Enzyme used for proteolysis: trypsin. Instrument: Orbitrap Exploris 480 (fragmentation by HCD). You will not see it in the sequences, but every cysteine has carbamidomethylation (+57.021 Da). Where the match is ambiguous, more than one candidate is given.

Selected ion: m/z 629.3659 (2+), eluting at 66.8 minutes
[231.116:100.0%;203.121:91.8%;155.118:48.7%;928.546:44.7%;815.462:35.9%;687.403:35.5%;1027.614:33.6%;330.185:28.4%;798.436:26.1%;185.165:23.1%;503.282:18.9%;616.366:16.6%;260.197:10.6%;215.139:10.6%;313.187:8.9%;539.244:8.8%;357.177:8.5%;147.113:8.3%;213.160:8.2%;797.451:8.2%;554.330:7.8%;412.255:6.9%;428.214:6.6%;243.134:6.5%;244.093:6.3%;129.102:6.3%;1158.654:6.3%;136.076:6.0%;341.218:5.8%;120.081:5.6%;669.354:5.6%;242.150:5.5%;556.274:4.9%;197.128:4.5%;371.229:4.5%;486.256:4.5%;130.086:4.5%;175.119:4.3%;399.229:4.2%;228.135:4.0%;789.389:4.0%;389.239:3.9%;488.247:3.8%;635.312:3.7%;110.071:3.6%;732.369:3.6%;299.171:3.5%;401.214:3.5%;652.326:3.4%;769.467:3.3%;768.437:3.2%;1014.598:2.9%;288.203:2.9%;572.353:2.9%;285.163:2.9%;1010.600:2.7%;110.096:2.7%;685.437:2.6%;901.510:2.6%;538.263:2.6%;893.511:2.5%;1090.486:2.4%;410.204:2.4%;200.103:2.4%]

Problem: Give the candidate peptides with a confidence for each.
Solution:
#1 VMVIQALNELK - 0.99

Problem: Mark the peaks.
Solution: 129.102 is y1-H2O; 130.086 is y1-NH3; 147.113 is y1; 200.103 is int QA; 203.121 is a2; 215.139 is int EL-CO; 228.135 is int LN; 231.116 is b2; 242.150 is int IQ; 243.134 is int EL; 244.093 is int NE; 260.197 is y2; 299.171 is int ALN; 313.187 is int IQA; 330.185 is b3; 341.218 is int VIQ; 357.177 is int LNE; 371.229 is y3-H2O; 389.239 is y3; 399.229 is y7-H2O 2+; 412.255 is int VIQA; 428.214 is int ALNE; 486.256 is y4-NH3; 503.282 is y4; 616.366 is y5; 687.403 is y6; 797.451 is y7-H2O; 798.436 is y7-NH3; 815.462 is y7; 928.546 is y8; 1027.614 is y9; 1158.654 is y10
Likely interfering peptide: VIDVANALDGEGPFSPER [z=3] - 175.119 is y1; 213.160 is b2; 401.214 is y3; 488.247 is y4; 635.312 is y5; 732.369 is y6; 789.389 is y7; 1090.486 is y10